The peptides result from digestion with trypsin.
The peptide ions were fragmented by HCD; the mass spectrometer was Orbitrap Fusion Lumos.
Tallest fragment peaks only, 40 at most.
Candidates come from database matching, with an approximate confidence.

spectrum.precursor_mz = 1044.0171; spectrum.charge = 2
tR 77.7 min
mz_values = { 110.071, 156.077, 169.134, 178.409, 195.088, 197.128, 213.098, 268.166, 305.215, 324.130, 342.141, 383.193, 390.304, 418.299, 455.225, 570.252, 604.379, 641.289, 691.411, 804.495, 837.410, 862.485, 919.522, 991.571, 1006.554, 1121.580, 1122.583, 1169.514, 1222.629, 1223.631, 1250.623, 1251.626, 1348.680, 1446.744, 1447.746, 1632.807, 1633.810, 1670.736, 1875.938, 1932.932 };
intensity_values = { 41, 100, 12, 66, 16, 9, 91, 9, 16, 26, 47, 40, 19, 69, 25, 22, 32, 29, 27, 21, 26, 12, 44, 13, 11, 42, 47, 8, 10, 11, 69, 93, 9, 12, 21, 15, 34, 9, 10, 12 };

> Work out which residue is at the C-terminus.
H = histidine.

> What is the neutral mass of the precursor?
Subtract 1.00728 from the m/z and multiply the result by 2: 2086.020 Da.

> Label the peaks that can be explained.
immonium H at 110.071, y1 at 156.077, internal PV-CO at 169.134, y2-H2O at 195.088, internal PV at 197.128, y2 at 213.098, internal PVA at 268.166, cleaved tag at 305.215, y3-H2O at 324.130, y3 at 342.141, internal PVAD at 383.193, a1 at 390.304, b1 at 418.299, y4 at 455.225, y5 at 570.252, b2 at 604.379, y6 at 641.289, b3 at 691.411, b4 at 804.495, y8 at 837.410, b5 at 919.522, b6 at 1006.554, b7 at 1121.580, b7 13C at 1122.583, a8 at 1222.629, a8 13C at 1223.631, b8 at 1250.623, b8 13C at 1251.626, b10 at 1446.744, b12 at 1632.807

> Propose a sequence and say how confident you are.
(+304.21)-LWSLDSDEPVADIEGH [0.99]

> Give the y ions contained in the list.
y1, y2, y3, y4, y5, y6 and y8.

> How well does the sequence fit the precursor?
The error is +0.8 ppm, given a calculated m/z of 1044.0163.

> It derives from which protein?
U4/U6 small nuclear ribonucleoprotein Prp4 (PRPF4, O43172), residues 307 to 322.